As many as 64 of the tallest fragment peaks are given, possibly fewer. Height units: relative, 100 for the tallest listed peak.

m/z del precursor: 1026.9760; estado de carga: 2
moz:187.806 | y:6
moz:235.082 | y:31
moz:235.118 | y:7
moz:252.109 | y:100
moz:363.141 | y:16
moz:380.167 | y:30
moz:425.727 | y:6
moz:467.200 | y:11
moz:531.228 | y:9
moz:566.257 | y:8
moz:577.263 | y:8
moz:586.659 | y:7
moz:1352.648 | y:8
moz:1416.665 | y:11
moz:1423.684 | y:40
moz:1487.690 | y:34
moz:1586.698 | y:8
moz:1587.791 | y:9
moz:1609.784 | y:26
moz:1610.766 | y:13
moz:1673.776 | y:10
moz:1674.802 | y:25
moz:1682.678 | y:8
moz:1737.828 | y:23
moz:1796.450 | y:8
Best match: NHQSVAEYNIFEGM(ox)ELR
Posterior probability: 90%
Calculated mass: 2051.9371 Da
Mass error: +0.2 ppm
Share of listed intensity explained: 71%
Taxon: Mus musculus
Observed mass: 2051.937 Da
Order taken from the database: N1-H2, E7-R17
Assigned peaks: 252.11 is b2, 1423.68 is y12-CH4SO, 1487.69 is y12, 235.08 is b2-NH3, 380.17 is b3, 1609.78 is y14-CH4SO, 363.14 is b3-NH3, 1416.67 is y11, 467.20 is b4, 1673.78 is y14, 1352.65 is y11-CH4SO, 566.26 is b5

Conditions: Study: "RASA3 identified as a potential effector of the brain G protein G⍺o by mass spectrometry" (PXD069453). The sample originates from Mus musculus. Sample details: material: whole brain lysate immunoprecipitate; treatment: anti-Gαo IP, GTPγS; dose: 100 µM nucleotide; extract: gel plug in-gel tryptic digest. enzyme=trypsin. MS/MS on Q Exactive Plus, fragmentation by HCD.